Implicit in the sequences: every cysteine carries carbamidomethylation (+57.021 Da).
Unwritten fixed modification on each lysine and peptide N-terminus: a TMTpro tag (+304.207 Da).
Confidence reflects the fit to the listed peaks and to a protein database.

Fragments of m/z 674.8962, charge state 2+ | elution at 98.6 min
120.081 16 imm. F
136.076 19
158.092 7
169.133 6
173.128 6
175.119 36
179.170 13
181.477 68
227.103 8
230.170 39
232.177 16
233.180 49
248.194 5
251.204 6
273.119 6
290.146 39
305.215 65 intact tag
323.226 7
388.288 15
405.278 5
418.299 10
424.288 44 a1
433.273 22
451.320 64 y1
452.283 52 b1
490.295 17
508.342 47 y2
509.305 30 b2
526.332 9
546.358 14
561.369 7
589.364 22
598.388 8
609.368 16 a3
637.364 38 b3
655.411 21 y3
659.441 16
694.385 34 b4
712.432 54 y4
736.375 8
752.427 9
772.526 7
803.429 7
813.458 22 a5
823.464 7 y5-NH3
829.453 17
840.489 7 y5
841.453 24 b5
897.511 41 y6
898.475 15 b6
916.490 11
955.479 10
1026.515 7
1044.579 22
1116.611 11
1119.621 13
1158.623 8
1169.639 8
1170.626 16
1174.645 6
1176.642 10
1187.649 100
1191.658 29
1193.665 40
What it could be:
1. FGQGFGK, 0.99
Modifications: only the fixed ones | Elemental formula: C51[13C]14H99N11[15N]4O15 | Monoisotopic mass: 1347.7796 Da | Measured neutral mass: 1347.778 Da | Order not fixed by the main ion series: none

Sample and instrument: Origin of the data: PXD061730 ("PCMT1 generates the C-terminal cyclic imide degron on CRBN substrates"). Species listed for the study: Homo sapiens and Mus musculus. Urea lysis, reduction and alkylation, methanol-chloroform precipitation, Lys-C/trypsin digestion, TMTpro 16-plex labelling, high-pH reverse-phase fractionation into 20 pooled fractions, LC-MS/MS on an Orbitrap Eclipse. The enzyme used for digestion was trypsin. Data were collected with HCD fragmentation on Orbitrap Eclipse.